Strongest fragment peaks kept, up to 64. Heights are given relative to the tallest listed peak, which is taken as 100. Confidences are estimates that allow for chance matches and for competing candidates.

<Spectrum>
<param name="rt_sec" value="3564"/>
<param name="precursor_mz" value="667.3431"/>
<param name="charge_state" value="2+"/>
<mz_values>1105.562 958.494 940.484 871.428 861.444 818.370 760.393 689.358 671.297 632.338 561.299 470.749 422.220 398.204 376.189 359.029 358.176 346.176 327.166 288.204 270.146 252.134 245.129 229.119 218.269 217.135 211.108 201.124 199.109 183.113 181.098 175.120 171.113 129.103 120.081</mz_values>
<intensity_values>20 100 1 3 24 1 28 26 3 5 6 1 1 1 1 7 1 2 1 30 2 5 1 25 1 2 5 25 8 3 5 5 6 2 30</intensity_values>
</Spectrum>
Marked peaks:
| m/z | ion |
|---|---|
| 120.08 | imm. F |
| 171.11 | internal PT-CO |
| 175.12 | y1+ |
| 181.10 | internal PT-H2O |
| 199.11 | internal PT |
| 201.12 | a2+ |
| 211.11 | b2-H2O+ |
| 217.14 | internal FP-CO |
| 229.12 | b2+ |
| 245.13 | internal FP |
| 252.13 | internal PTA-H2O |
| 270.15 | internal PTA |
| 288.20 | y2+ |
| 327.17 | internal PTAG |
| 346.18 | internal FPT |
| 358.18 | b3-H2O+ |
| 376.19 | b3+ |
| 398.20 | internal PTAGA |
| 422.22 | y9-H2O++ |
| 470.75 | y10-H2O++ |
| 561.30 | y5+ |
| 632.34 | y6+ |
| 689.36 | y7+ |
| 760.39 | y8+ |
| 861.44 | y9+ |
| 940.48 | y10-H2O+ |
| 958.49 | y10+ |
| 1105.56 | y11+ |
Putative IDs: {"EVFPTAGAGTDLR": "near certain, 99%"}
Elemental formula: C58H92N16O20; Calculated monoisotopic mass: 1332.6674 Da; Error: +3.2 ppm; Explained intensity: 95%; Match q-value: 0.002; Source protein: NADH-ubiquinone oxidoreductase 75 kDa subunit, mitochondrial (NDUFS1, P28331); Residues: 370-382; Species: Homo sapiens; Observed mass: 1332.672 Da; Order not shown by the fragments: E1-V2, G9-D11

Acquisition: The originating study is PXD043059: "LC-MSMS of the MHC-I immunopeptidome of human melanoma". The specimen is from Homo sapiens. A protease was not used on the sample before the peptides were measured. These spectra were measured on orbitrap.